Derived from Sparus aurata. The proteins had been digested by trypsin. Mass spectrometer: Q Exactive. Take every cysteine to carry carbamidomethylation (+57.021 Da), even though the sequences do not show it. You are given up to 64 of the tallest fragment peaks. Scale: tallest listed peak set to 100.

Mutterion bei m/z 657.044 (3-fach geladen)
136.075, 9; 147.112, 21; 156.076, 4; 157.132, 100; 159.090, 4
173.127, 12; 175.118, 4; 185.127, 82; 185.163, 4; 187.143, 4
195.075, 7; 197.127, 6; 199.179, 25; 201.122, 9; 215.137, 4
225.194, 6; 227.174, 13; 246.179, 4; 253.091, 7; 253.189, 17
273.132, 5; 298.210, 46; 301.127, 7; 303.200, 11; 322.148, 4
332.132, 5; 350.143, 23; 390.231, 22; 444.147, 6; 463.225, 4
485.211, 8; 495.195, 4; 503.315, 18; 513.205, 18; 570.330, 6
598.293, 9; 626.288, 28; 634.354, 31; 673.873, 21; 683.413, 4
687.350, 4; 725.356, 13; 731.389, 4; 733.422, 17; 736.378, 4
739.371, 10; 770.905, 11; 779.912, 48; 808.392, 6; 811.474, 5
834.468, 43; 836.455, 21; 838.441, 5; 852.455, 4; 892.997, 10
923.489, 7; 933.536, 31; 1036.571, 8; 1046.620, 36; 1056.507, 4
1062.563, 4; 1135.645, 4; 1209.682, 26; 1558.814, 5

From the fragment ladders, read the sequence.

The precursor, m/z 657.044 with charge state 3+, has neutral mass 1968.110 Da.

Take water plus a proton (19.018) as the start and read the y series from the C-terminus:
y1 147.112: +128.094 = K
y2 246.179: +99.067 = V
y3 303.200: +57.021 = G
y4 390.231: +87.031 = S
y5 503.315: +113.084 = L/I
y6 634.354: +131.039 = M
y7 733.422: +99.068 = V
y8 834.468: +101.046 = T
y9 933.536: +99.068 = V
y10 1046.620: +113.084 = L/I
y11 1209.682: +163.062 = Y
y ion 1558.814: +349.132 = possibly W + Y (order not shown)
Final y -> MH+: 410.30 = unidentified residues

From the N-terminus, the b series, with one proton (1.007) as its origin:
b2 185.127: +184.120 = possibly A + L/I (order not shown)
b3 298.210: +113.083 = L/I
b ion 923.489: +625.279 = unidentified residues
b ion 1036.571: +113.082 = L/I
b ion 1135.645: +99.074 = V

b 298.210 plus y 1558.814 differs from the neutral mass plus two protons by 113.10 = L/I

Partial sequence: [184.120 Da]LL[349.132 Da]YLVTVMLSGVK. L is written for L/I.

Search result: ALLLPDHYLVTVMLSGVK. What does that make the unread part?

184.120 Da is AL, whose residues add up to 184.121.
349.132 Da is PDH, whose residues add up to 349.139.
Its calculated mass is 1968.112 Da, and the precursor gives 1968.110.

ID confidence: 99%
Annotated peaks: 136.075 [imm Y] | 147.112 [y1] | 157.132 [a2] | 173.127 [int VT-CO] | 185.127 [b2] | 199.179 [int LL-CO] | 201.122 [int VT] | 227.174 [int LL] | 246.179 [y2] | 253.091 [int DH] | 273.132 [int HY-CO] | 298.210 [b3] | 301.127 [int HY] | 303.200 [y3] | 350.143 [int PDH] | 390.231 [y4] | 463.225 [int LPDH] | 503.315 [y5] | 513.205 [int PDHY] | 626.288 [int PDHYL] | 634.354 [y6] | 673.873 [y12++] | 725.356 [int PDHYLV] | 731.389 [y13++] | 733.422 [y7] | 770.905 [y14-H2O++] | 779.912 [y14++] | 834.468 [y8] | 836.455 [y15++] | 892.997 [y16++] | 923.489 [b8] | 933.536 [y9] | 1036.571 [b9] | 1046.620 [y10] | 1135.645 [b10] | 1209.682 [y11] | 1558.814 [y14]